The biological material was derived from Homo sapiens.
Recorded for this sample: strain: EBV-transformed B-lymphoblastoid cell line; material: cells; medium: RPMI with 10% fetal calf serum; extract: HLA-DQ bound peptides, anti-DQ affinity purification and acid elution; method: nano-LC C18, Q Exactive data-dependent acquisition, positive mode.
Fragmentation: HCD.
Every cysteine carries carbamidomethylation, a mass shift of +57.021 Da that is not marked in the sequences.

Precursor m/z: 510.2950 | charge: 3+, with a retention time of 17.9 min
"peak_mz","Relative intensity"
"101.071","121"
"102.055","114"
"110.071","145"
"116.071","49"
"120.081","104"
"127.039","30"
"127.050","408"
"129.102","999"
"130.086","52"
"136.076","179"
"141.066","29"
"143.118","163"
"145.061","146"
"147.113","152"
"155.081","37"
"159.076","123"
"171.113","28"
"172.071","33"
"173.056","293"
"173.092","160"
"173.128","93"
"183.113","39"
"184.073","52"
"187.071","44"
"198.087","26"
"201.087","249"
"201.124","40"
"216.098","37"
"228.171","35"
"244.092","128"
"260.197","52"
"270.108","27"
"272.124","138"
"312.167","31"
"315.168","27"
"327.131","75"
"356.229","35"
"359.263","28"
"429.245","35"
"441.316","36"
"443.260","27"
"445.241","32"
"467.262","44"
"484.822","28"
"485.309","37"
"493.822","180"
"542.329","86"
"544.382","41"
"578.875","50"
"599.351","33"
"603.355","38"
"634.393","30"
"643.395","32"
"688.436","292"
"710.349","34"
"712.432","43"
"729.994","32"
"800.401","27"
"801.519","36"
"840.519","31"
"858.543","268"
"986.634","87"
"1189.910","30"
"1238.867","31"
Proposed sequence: GDAEAVKGIGSGKVLK
Assignment confidence: 0.99
Other contenders: n/a
Elemental formula: C66H117N19O22
Calculated monoisotopic mass: 1527.8621 Da
Precursor error: +0.7 ppm
Share of listed intensity explained: 53%
Observed mass: 1527.863 Da
Order taken from the database: G1-D2, A5-V6, G10-S11, G12-K13
Fragment assignments:
* 102.06 = immonium E
* 129.10 = y1-H2O+
* 130.09 = y1-NH3+
* 145.06 = a2+
* 147.11 = y1+
* 173.06 = b2+
* 216.10 = a3+
* 244.09 = b3+
* 260.20 = y2+
* 272.12 = AEA internal
* 315.17 = GIGS internal
* 356.23 = AVKG internal
* 359.26 = y3+
* 485.31 = y10-NH3++
* 493.82 = y10++
* 544.38 = y5+
* 578.88 = y12++
* 634.39 = y13-H2O++
* 643.40 = y13++
* 688.44 = y7+
* 710.35 = b8-H2O+
* 801.52 = y8+
* 858.54 = y9+
* 986.63 = y10+